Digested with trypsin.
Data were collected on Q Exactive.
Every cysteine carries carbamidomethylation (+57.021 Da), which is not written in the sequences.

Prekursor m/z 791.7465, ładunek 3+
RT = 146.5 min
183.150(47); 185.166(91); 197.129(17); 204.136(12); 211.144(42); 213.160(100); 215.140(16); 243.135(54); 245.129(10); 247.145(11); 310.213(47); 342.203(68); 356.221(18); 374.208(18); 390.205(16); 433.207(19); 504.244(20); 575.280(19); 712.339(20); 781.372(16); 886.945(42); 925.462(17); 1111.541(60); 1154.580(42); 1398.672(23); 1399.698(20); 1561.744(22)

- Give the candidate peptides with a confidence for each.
  VLELFPLYSSIWNVHAAGGDGK
Estimated probability: 0.99

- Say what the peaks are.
  204.14: y2; 433.21: y5; 504.24: y6; 575.28: y7; 712.34: y8; 925.46: y10; 1111.54: y11; 1398.67: y14; 1561.74: y15; 781.37: y15++; 213.16: b2; 342.20: b3; 185.17: a2; 183.15: PL-CO internal; 211.14: PL internal; 215.14: LE-CO internal; 243.14: LE internal; 245.13: FP internal; 356.22: LEL internal; 374.21: PLY internal; 390.21: ELF internal